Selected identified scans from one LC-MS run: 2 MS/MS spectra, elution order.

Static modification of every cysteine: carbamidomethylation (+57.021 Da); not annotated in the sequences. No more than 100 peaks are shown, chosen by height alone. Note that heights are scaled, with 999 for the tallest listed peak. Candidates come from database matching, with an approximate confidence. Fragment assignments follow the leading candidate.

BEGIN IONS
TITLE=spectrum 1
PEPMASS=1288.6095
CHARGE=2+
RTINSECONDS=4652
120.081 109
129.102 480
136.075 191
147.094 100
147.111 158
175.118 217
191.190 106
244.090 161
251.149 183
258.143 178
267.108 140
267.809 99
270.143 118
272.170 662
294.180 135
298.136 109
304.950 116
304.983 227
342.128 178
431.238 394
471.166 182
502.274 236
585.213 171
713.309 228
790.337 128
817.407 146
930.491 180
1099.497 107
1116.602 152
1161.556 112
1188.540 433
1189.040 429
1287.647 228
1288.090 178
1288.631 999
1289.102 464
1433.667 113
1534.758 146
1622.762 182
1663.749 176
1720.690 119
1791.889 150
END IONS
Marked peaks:
| m/z | ion |
|---|---|
| 120.08 | imm(F) |
| 129.10 | y1-18 |
| 147.11 | y1 |
| 258.14 | int. SVA |
| 294.18 | y2 |
| 342.13 | int. PED |
| 431.24 | y3 |
| 471.17 | int. PEDE |
| 502.27 | y4 |
| 585.21 | int. PEDEN |
| 713.31 | int. PEDENK |
| 817.41 | y7 |
| 930.49 | y8 |
| 1116.60 | y10 |
| 1188.54 | y21(2+) |
| 1189.04 | y21(2+) iso1 |
| 1534.76 | y14 |
| 1791.89 | y16 |
Rank 1: SLPEDENKETGMESVIESVAHFK
Estimated confidence: good, 90%
Also possible: none close

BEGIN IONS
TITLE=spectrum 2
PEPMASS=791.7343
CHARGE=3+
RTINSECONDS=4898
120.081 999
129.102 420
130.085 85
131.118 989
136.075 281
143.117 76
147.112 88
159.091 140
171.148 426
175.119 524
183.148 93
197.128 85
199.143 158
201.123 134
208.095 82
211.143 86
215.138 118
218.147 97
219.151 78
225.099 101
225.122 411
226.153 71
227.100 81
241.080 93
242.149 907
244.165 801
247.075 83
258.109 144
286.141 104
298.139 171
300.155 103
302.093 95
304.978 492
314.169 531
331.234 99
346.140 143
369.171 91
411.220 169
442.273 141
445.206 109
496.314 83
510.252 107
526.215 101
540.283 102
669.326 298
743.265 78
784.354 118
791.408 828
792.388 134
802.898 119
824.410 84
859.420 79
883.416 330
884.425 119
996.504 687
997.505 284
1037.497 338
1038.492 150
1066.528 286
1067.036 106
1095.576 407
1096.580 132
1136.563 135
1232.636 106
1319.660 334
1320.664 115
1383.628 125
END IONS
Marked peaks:
| m/z | ion |
|---|---|
| 175.12 | y1 |
| 225.12 | b2-17 |
| 242.15 | b2 |
| 300.16 | int. LAD |
| 526.22 | b5-17 |
| 540.28 | y4 |
| 669.33 | y5 |
| 784.35 | y6 |
| 802.90 | y14(2+) |
| 883.42 | y7 |
| 884.43 | y7 iso1 |
| 996.50 | y8 |
| 997.51 | y8 iso1 |
| 1037.50 | b10-17 |
| 1038.49 | b10-17 iso1 |
| 1066.53 | y19(2+) |
| 1067.04 | y19(2+) iso1 |
| 1095.58 | y9 |
| 1096.58 | y9 iso1 |
| 1232.64 | y10 |
| 1319.66 | y11 |
| 1320.66 | y11 iso1 |
Rank 1: LQEDGLLADVSHVIVDEVHER
Estimated confidence: firm, 99%
Also possible: none close
Another precursor seems to contribute: VVDMVDVTEDFLAK/2 at m/z 790.89, with y1 147.11, b2 199.14, y2 218.15, b3 314.17, y3 331.23, b4 445.21, b8 859.42

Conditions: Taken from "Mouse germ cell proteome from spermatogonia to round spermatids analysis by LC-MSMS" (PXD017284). The sample is from Mus musculus. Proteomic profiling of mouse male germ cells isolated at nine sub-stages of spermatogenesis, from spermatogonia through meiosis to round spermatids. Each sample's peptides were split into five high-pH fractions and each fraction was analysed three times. The protease here was trypsin. MS instrument: Q Exactive HF | fragmentation: HCD.